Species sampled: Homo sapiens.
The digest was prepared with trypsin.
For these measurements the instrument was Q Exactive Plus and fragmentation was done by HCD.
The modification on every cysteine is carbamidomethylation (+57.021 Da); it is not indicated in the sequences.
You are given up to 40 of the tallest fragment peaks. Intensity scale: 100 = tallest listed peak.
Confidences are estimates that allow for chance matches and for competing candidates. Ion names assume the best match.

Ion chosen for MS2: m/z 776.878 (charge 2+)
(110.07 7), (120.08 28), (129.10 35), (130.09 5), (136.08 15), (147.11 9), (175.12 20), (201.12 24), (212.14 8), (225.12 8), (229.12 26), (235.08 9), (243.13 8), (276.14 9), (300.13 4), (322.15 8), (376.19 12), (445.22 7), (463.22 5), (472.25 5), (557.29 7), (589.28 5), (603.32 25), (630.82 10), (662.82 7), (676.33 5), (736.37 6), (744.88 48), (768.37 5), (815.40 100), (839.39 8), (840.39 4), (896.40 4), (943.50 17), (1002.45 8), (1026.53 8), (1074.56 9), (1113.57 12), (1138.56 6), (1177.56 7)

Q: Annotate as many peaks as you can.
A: 175.12: y1, 603.32: y5, 815.40: y7, 943.50: y8, 472.25: y8 2+, 1177.56: y10, 589.28: y10 2+, 662.82: y11 2+, 229.12: b2, 376.19: b3, 463.22: b4, 1026.53: y9-CH4SO, 1113.57: y10-CH4SO, 557.29: y10-CH4SO 2+, 630.82: y11-CH4SO 2+, 201.12: a2, 744.88: prec-CH4SO 2+, 768.37: prec-NH3 2+, 235.08: int(SM[Oxidation]), 276.14: int(M[Oxidation]K), 120.08: imm(F)

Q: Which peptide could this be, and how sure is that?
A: DLFSM[Oxidation]KPDQSNVR, 99%

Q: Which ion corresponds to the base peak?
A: m/z 815.40 is identified as y7, representing the last 7 residues (PDQSNVR), charge 1+.

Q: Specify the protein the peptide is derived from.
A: Solute carrier family 12 member 7 (SLC12A7, Q9Y666), residues 1003 to 1015.

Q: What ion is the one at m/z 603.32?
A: m/z 603.32 is assigned as y5, that is, the last 5 residues (QSNVR), charge 1+.